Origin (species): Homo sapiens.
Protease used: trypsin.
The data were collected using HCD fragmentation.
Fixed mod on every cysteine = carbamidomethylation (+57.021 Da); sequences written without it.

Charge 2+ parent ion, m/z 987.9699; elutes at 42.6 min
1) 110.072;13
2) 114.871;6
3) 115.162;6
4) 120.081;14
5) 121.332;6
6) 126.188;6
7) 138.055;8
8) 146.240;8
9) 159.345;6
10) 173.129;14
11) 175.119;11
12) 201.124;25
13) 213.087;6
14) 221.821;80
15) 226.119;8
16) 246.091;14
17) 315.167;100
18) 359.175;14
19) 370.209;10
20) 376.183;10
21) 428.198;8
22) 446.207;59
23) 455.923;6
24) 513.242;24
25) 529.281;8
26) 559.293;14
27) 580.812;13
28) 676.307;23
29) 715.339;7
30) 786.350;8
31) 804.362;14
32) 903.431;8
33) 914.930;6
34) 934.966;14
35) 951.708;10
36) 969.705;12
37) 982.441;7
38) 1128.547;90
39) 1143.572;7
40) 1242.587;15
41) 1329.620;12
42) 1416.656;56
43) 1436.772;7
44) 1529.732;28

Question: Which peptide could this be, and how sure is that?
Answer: SLNMISSNPQVQYHNDK (0.99)

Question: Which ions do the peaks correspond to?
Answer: 110.072 (H immonium) | 173.129 (a2) | 201.124 (b2) | 226.119 (int(PQ)) | 246.091 (int(NM)) | 315.167 (b3) | 359.175 (int(LNM)) | 376.183 (y3) | 428.198 (b4-H2O) | 446.207 (b4) | 513.242 (y4) | 559.293 (b5) | 676.307 (y5) | 715.339 (b7-H2O) | 786.350 (y6-H2O) | 804.362 (y6) | 903.431 (y7) | 1128.547 (y9) | 1242.587 (y10) | 1329.620 (y11) | 1416.656 (y12) | 1529.732 (y13)

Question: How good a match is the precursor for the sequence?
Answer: Theoretical m/z 987.9705; mass error -0.6 ppm.